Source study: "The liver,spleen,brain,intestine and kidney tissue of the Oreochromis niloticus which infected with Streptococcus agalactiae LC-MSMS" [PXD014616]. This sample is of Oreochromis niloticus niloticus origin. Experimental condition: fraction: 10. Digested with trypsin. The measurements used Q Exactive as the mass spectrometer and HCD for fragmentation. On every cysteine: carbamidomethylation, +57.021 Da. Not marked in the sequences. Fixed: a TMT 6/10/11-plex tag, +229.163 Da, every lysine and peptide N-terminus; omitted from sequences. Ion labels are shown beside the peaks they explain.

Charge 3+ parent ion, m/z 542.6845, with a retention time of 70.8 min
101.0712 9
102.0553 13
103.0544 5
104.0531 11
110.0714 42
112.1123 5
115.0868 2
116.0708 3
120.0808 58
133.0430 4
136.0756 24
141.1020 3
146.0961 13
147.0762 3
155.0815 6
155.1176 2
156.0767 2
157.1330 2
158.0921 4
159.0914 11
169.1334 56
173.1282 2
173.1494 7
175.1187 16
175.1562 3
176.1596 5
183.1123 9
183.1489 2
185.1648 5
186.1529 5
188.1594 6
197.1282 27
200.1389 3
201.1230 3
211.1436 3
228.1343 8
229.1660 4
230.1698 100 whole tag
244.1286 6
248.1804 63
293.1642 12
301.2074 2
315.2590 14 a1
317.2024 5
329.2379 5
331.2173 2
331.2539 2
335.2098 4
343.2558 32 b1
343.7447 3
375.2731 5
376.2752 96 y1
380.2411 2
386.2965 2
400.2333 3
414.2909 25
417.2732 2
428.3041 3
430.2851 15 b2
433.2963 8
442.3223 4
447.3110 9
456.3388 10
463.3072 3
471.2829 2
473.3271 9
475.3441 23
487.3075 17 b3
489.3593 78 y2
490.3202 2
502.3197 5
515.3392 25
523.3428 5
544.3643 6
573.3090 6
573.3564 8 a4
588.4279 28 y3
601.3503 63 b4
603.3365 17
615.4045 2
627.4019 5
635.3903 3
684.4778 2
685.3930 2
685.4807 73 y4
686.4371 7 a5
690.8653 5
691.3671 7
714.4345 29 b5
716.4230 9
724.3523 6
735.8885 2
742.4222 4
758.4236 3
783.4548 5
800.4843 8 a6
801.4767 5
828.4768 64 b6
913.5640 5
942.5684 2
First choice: ISGNLNIPVIK
Confidence: almost certain
Modifications: only the fixed ones | Formula: C69[13C]8H134N16[15N]2O19 | Calculated monoisotopic mass: 1625.0282 Da | Intensity explained: 46% | Bonds covered: 10 of 10 | Protein: Vitellogenin domain-containing protein (apobb.1, A0A669ERS5) | Position in protein: 2232-2242 | Protein's organism: Oreochromis niloticus | Observed mass: 1625.032 Da | Order not fixed by the main ion series: none